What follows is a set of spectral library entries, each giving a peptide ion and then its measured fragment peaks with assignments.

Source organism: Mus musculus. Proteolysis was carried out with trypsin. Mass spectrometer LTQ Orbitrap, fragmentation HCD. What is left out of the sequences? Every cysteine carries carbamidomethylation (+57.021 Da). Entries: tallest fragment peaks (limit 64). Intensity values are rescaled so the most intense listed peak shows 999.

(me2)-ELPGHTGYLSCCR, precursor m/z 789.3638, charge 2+
-----
1454.723(56)
1453.541(49)
1420.662(200) y12
1402.648(49) y12-H2O
1378.950(51)
1315.333(58)
1307.552(280) y11
1241.361(46)
1210.485(95)
1193.548(60)
1153.502(61) y9
1016.662(62)
1016.427(339) y8
961.493(47)
915.379(342) y7
858.363(81) y6
840.300(54)
839.420(49)
793.469(49)
777.110(46)
772.396(63)
771.418(69)
726.354(58)
695.291(67) y5
660.386(80)
654.290(51) y11++
645.280(82) y11-H2O++
582.214(71) y4
568.242(142) y9-H2O++
484.279(55)
445.228(48)
441.307(46)
425.621(40)
378.184(47)
371.192(146)
367.967(43)
353.181(87)
342.125(51)
318.126(55) y2-NH3
313.707(48)
292.140(90) internal-PGH
264.146(50)
253.595(46)
243.168(58) a2
206.895(50)
195.086(51) internal-GH
193.800(26)
180.894(43)
178.199(48)
178.185(51)
175.119(194) y1
162.774(24)
148.097(289)
130.086(999) a1
114.660(25)
112.086(17) imm. R-NH3
112.076(30)
111.432(22)
110.071(235) imm. H
-----
Confidence: 0.90

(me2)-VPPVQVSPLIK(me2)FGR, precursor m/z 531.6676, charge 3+
-----
1368.838(87) y12
1309.807(14)
1271.787(116) y11
1172.717(193) y10
1155.694(45) y10-NH3
1154.706(13) y10-H2O
1044.657(186) y9
1027.624(15) y9-NH3
945.588(289)
928.562(25)
927.577(12)
885.558(14)
858.556(185) y7
841.538(18) y7-NH3
798.521(12)
761.505(11) y6
740.366(112)
733.449(999) y13++
731.364(11)
726.334(20)
724.937(93) y13-NH3++
724.445(34) y13-H2O++
718.352(10)
704.322(11)
703.433(48)
700.420(10)
684.923(304) y12++
677.811(11)
676.408(24) y12-NH3++
675.914(11) y12-H2O++
655.400(34)
654.909(11)
648.417(17)
636.396(51) y11++
608.340(28) internal-PPVQVS
586.863(57) y10++
578.348(34) y10-NH3++
577.854(12) y10-H2O++
567.388(11)
549.279(20)
544.350(13)
535.335(32) y4
521.308(45) internal-PPVQV
513.328(37)
511.783(12)
511.290(15) internal-PVQVS
493.315(55)
484.560(15)
473.303(15) y8++
429.785(16) y7++
424.259(23) internal-PVQV
422.240(124) internal-PPVQ
394.248(17)
379.206(27) y3
325.187(104) internal-PVQ
318.124(15)
294.181(63) internal-PPV
255.145(22)
228.134(29) internal-VQ
197.129(46) internal-PV
195.113(39) internal-PP
175.119(44) y1
169.134(68) internal-PV-CO
167.118(19) internal-PP-CO
-----
Confidence: 0.90

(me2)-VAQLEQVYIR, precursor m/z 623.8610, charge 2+
-----
1147.621(25)
1119.616(999) y9
1048.581(64) y8
1028.515(33)
920.523(49) y7
900.445(42)
807.435(45) y6
801.382(111)
798.466(27)
740.949(28)
706.403(46)
692.401(51)
688.295(177)
687.408(33)
678.393(101) y5
669.360(43)
660.306(34)
628.343(53)
593.326(52)
592.825(37)
581.996(25)
578.822(29)
575.995(27)
575.664(46)
566.666(48)
566.328(57)
560.320(93)
559.253(55)
532.647(44)
523.305(26)
515.242(30)
508.968(29)
508.639(37)
499.637(68)
471.604(44)
471.272(116)
462.274(32)
461.940(51)
451.262(28) y3
445.212(37)
442.232(37) internal-AQLE
417.216(35)
371.191(55) internal-QLE
353.179(33) internal-QLE-H2O
327.201(36) b3
313.188(29) internal-AQL
288.203(27) y2
272.171(55)
258.109(41) internal-EQ
241.081(31)
217.081(25)
212.102(30)
200.102(66) internal-AQ
197.129(25)
178.197(50)
175.119(217) y1
158.091(37) y1-NH3
148.096(35)
147.075(56)
136.075(65) imm. Y
130.050(81)
124.397(24)
120.080(27)
114.128(75)
-----
Confidence: 0.90

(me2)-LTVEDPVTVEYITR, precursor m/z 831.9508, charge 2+
-----
1522.770(81)
1521.787(250) y13
1477.743(30)
1420.730(37) y12
1403.726(119)
1386.692(30)
1290.643(305)
1273.627(77)
1272.631(36)
1246.632(41)
1244.655(30)
1203.609(148)
1192.629(35) y10
1186.604(54)
1117.581(54)
1116.595(62)
1089.572(160)
1077.594(577) y9
988.523(213)
982.543(42) b9
947.513(49)
947.023(54)
946.506(48)
896.496(34)
888.466(34)
887.477(166)
860.978(39)
816.432(119)
814.416(29)
758.299(27)
703.350(142)
702.908(51)
657.248(29)
632.321(35)
587.353(36)
574.211(38)
556.200(30)
552.314(46) y4
503.273(167)
460.167(54)
442.158(63)
432.237(26) y7-H2O++
415.210(32)
373.136(132)
314.171(42)
288.203(93)
288.119(68)
272.125(28)
260.052(999)
246.157(29)
232.057(668)
217.082(145)
201.123(30)
201.087(98)
197.128(29)
189.087(75)
185.128(28)
184.054(181)
175.119(200) y1
173.092(34)
159.092(36)
158.093(35) y1-NH3
140.115(115)
114.128(650) a1
-----
Confidence: 0.90